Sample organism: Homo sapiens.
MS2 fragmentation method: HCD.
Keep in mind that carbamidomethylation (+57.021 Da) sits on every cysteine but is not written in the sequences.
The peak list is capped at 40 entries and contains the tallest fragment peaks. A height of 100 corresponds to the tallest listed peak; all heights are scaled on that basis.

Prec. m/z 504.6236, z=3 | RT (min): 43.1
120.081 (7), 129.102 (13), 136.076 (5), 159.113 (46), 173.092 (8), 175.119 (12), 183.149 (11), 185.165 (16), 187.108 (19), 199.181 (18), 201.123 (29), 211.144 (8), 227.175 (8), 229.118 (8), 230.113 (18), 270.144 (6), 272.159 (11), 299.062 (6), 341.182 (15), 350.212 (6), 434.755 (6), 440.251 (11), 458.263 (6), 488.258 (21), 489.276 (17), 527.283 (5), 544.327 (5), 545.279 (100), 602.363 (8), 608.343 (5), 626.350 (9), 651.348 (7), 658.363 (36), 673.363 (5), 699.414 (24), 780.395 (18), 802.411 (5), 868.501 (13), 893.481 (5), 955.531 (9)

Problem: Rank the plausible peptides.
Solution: SVTAVVSPLLGGQQR
Confidence: confident
Could also be: none

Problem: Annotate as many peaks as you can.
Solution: 159.113 [a2] | 173.092 [int(TA)] | 175.119 [y1] | 183.149 [int(PL-28)] | 187.108 [b2] | 199.181 [int(LL-28)] | 201.123 [int(VT)] | 211.144 [int(PL)] | 227.175 [int(LL)] | 270.144 [b3-18] | 272.159 [int(VTA)] | 341.182 [b4-18] | 434.755 [y8^2] | 440.251 [b5-18] | 458.263 [b5] | 488.258 [y4] | 545.279 [y5] | 626.350 [b7-18] | 658.363 [y6] | 868.501 [y8] | 955.531 [y9]